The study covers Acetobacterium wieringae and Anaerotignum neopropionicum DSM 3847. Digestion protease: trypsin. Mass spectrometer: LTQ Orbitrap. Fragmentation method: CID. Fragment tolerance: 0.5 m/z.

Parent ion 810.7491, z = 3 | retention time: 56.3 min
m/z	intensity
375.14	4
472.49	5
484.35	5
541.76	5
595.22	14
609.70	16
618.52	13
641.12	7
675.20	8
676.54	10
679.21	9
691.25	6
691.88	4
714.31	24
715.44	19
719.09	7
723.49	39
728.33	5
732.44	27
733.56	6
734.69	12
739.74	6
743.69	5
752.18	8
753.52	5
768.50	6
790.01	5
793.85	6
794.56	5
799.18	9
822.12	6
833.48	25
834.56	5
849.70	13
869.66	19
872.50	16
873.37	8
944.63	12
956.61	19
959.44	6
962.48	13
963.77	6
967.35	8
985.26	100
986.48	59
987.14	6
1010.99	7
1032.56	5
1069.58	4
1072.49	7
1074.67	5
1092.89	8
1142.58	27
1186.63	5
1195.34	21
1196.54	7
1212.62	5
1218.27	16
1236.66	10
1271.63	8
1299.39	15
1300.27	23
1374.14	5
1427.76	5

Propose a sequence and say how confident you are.
APGGITDLFIPIWSETGGQDDLK
Reliability: 99%
Other possibilities: -

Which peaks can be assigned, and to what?
  375.14 y3
  541.76 b11(2+)
  618.52 y11(2+)
  675.20 y12(2+) or y6
  714.31 y7-H2O or y13-H2O(2+)
  723.49 y13(2+)
  732.44 y7
  733.56 y7 iso1
  833.48 y8
  834.56 y8 iso1
  869.66 b17-H2O(2+)
  872.50 b9
  873.37 b9 iso1
  962.48 y9
  1032.56 y10-NH3
  1074.67 y19(2+)
  1142.58 b22(2+)
  1427.76 y13-H2O

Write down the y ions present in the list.
y3, y7, y8, y9, y11, y13 and y19.

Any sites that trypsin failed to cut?
No missed sites.

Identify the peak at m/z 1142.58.
The m/z 1142.58 peak is b22(2+), meaning the first 22 residues (APGGITDLFIPIWSETGGQDDL), charge 2+.

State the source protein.
GBS Bsp-like repeat-containing protein (LNN31_01225, A0ABY6HHU3, Acetobacterium wieringae), residues 390 to 412 (other genes whose proteins hold it: 2).